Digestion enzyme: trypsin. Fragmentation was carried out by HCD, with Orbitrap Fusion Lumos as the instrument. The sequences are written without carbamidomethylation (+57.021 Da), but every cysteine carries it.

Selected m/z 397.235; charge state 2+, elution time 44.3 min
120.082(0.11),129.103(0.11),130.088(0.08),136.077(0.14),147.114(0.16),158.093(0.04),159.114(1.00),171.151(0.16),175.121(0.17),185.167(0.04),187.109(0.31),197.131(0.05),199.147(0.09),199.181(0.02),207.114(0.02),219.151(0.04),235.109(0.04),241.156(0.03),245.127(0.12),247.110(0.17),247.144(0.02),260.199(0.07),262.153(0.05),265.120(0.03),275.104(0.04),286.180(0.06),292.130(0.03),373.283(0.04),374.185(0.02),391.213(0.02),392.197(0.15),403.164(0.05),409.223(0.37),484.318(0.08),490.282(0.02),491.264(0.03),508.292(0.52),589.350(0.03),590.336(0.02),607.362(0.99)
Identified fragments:
imm. F	120.082
y1-NH3	158.093
a2	159.114
internal VV-CO	171.151
y1	175.121
b2	187.109
internal VV	199.147
internal FS-CO	207.114
internal VF-CO	219.151
internal FS	235.109
y2-NH3	245.127
internal VF	247.144
y2	262.153
b3	286.180
y3-H2O	391.213
y3-NH3	392.197
y3	409.223
y4-H2O	490.282
y4-NH3	491.264
y4	508.292
y5-H2O	589.350
y5-NH3	590.336
y5	607.362
Rank 1: SVVVFSR
P(correct): 0.99
Other possibilities: nothing close
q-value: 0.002